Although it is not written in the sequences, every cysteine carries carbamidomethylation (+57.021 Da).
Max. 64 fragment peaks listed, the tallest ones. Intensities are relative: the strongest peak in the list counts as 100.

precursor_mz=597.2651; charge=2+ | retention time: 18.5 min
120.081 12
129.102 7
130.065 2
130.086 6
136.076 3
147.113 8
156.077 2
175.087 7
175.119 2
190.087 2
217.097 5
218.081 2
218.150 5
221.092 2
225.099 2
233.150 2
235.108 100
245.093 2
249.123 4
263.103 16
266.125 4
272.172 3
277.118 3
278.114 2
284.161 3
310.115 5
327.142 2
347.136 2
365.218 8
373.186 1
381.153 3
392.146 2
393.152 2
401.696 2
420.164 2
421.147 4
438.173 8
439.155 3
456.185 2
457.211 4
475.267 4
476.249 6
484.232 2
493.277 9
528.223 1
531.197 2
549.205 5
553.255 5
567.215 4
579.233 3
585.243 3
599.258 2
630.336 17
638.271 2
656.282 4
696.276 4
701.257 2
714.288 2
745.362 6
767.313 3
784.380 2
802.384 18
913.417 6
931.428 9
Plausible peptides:
- DFEGN[Deamidated]HQFAK	99%
Mods: deamidation on N5 | Chemical formula: C53H72N14O18 | Mass error: +0.6 ppm | Bond coverage: 8 of 9 | Source protein: Ficolin-1 (FCN1, O00602) | Protein positions: 210-219 | Protein's organism: Homo sapiens | Precursor neutral mass: 1192.516 Da | Residues the ladder does not order: D1-F2
Fragment annotation: 120.081 imm. F | 129.102 y1-H2O | 130.086 y1-NH3 | 147.113 y1 | 218.150 y2 | 235.108 a2 | 245.093 b2-H2O | 249.123 internal FE-CO | 263.103 b2 | 266.125 internal HQ | 277.118 internal FE | 310.115 internal GN[Deamidated]H | 365.218 y3 | 373.186 y6(2+) | 381.153 internal N[Deamidated]HQ | 392.146 b3 | 401.696 y7(2+) | 438.173 internal GN[Deamidated]HQ | 439.155 internal EGN[Deamidated]H | 457.211 y8-H2O(2+) | 475.267 y4-H2O | 476.249 y4-NH3 | 484.232 internal HQFA | 493.277 y4 | 528.223 internal N[Deamidated]HQF | 630.336 y5 | 701.257 b6 | 745.362 y6 | 802.384 y7 | 913.417 y8-H2O | 931.428 y8

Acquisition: The sample originates from Homo sapiens. Conditions of this sample: clinical group: histologically normal; time: adult; material: monocytes; extract: basic reversed-phase peptide fractionation; method: basic reversed-phase fractionation, LTQ Orbitrap Elite; fraction: 11. Precursor fragmentation: HCD.